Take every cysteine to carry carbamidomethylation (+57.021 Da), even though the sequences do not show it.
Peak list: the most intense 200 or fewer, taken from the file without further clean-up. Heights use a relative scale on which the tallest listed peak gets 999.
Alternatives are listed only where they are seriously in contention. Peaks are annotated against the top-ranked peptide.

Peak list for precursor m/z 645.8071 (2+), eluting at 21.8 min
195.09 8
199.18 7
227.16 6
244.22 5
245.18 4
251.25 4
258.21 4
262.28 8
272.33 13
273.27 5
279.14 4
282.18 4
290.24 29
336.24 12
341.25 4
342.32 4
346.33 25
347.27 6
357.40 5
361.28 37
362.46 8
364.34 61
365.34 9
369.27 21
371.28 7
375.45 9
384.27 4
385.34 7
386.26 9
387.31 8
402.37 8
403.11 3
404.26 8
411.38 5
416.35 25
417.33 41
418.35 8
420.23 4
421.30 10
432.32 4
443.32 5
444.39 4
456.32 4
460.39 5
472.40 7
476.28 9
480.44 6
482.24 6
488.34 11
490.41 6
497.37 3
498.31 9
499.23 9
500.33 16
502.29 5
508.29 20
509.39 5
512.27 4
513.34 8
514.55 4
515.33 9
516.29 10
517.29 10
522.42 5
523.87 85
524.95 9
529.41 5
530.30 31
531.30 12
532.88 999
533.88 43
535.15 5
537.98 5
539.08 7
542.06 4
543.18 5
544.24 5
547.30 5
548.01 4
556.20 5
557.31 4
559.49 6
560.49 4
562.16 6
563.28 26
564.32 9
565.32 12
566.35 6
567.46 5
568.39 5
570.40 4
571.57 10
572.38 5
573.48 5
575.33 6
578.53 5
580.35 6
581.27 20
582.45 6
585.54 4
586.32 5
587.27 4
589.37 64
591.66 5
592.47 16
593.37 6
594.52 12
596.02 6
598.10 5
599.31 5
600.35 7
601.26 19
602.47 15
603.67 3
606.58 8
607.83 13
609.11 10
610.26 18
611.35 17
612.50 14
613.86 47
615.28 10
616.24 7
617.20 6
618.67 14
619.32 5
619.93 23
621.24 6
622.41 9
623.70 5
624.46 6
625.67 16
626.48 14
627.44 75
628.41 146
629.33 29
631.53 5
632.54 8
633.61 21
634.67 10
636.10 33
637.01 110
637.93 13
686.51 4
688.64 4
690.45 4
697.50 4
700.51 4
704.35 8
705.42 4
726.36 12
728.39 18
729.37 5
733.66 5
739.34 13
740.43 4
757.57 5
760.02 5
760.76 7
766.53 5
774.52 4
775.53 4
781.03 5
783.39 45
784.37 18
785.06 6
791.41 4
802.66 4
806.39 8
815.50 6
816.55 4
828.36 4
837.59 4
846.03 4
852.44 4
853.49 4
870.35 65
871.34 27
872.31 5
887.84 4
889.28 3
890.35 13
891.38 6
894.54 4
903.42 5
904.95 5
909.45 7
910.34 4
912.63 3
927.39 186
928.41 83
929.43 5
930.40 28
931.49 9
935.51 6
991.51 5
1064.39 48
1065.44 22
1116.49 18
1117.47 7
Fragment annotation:
ion	m/z
y2 +DR	290.24
y3 +A	361.28
y5 +SD	563.28
y7 +GY	783.39
y8 +S	870.35
y9 +G	927.39
y10 +H	1064.39
y10^2	532.88
y11^2 +I	589.37
b3 +IIH	364.34
b5 +GS	508.29
b9	930.40
y10-H2O^2	523.87
b3-H2O	346.33
prec-H2O^2	637.01
y3 M+1	362.46
b3 M+1	365.34
b5 M+1	509.39
y5 M+1	564.32
y7 M+1	784.37
y8 M+1	871.34
y9 M+1	928.41
b9 M+1	931.49
y10 M+1	1065.44
First choice: IIHGSGYSDADR (very high, 99%)
Modifications: none | Elemental formula: C54H83N17O20 | Monoisotopic mass: 1289.6000 Da | Precursor error: -0.3 ppm | Share of listed intensity explained: 55% | Bonds covered: 8 of 11 | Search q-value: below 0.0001 | Protein's organism: Magallana gigas | Measured neutral mass: 1289.600 Da

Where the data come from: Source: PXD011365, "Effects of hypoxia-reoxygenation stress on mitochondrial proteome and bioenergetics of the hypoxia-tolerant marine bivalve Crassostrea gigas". The sample was obtained from Magallana gigas. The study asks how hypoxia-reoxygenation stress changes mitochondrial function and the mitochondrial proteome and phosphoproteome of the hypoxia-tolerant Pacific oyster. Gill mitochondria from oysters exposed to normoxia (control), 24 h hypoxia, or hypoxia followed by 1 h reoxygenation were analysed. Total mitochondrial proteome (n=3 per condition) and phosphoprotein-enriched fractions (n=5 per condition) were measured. Sample conditions: material: gill mitochondria; extract: phosphoprotein-enriched mitochondrial proteins. The proteins were cleaved with trypsin. Fragmentation | CID. Fragment tolerance: 0.5 m/z.